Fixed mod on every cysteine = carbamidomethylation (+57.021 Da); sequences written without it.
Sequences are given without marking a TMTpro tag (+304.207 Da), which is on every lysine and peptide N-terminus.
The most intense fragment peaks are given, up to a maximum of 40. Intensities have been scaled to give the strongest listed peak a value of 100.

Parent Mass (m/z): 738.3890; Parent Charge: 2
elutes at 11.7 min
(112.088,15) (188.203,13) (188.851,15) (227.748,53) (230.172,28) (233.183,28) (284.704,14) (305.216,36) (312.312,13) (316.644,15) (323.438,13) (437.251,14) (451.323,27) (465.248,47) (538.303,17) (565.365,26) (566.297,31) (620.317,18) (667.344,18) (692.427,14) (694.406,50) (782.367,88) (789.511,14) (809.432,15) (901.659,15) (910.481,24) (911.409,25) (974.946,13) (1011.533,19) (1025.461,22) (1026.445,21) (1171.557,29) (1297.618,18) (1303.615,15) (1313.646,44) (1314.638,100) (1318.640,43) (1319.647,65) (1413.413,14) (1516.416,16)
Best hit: CTTDENK
Assignment confidence: 0.99
Modified residues: only the fixed ones
Chemical formula: C48[13C]14H104N12[15N]4O22S
Monoisotopic mass: 1474.7583 Da
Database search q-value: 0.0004
Protein: H/ACA ribonucleoprotein complex subunit 1 (GAR1, Q9NY12)
Residues: 88-94
Residues the ladder does not order: none
Ion assignments: 305.216 [intact tag], 437.251 [a1], 451.323 [y1], 465.248 [b1], 538.303 [a2], 565.365 [y2], 566.297 [b2], 667.344 [b3], 694.406 [y3], 782.367 [b4], 809.432 [y4], 910.481 [y5], 911.409 [b5], 1011.533 [y6], 1025.461 [b6]

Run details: The analysed material came from Homo sapiens. Sample conditions: material: cells. Enzyme: trypsin. Ion dissociation was performed by HCD.